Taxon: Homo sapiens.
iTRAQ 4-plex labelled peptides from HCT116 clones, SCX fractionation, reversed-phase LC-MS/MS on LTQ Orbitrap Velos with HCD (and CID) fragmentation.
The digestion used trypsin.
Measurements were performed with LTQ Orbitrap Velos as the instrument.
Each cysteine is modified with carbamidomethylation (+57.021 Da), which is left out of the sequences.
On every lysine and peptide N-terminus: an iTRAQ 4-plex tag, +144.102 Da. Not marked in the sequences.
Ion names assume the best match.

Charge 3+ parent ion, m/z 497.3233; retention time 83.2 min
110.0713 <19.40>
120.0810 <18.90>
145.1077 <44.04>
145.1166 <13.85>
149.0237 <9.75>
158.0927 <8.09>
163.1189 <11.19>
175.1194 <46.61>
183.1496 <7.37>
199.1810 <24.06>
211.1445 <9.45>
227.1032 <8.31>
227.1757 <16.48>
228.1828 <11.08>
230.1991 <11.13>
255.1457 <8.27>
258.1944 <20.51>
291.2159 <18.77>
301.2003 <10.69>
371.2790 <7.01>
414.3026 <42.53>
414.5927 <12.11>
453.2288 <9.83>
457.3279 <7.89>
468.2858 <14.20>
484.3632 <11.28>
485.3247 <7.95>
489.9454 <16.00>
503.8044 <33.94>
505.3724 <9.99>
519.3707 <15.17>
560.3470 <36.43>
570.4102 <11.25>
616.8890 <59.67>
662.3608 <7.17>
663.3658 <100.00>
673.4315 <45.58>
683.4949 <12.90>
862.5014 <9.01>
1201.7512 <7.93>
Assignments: y(5) = 663.3658 | y(9)++ = 616.8890 | y(1) = 175.1194 | cleaved tag = 145.1077 | b(5)++ = 414.3026 | y(8)++ = 560.3470 | y(7)++ = 503.8044 | int(LI-CO) = 199.1810 | b(1) = 258.1944 | immonium F = 120.0810 | int(LI) = 227.1757 | b(7)++ = 519.3707 | y(6)++ = 468.2858 | b(3) = 484.3632 | int(LIAK) = 570.4102 | a(1) = 230.1991 | y(3) = 453.2288 | int(PI) = 211.1445 | y(1)-NH3 = 158.0927 | int(IAK) = 457.3279 | int(PI-CO) = 183.1496 | b(2) = 371.2790
What it could be:
1. ILIAKPIMFR	0.99
Molecular formula: C66[13C]6H124N16[15N]2O13S
Error: +1.5 ppm
Explained intensity: 70%
Bonds covered: 7 of 9
Source protein: Ras GTPase-activating protein-binding protein 2 (G3BP2, Q9UN86)
Taxon: Homo sapiens
Residues whose order the peaks leave open: P6-I7, M8-F9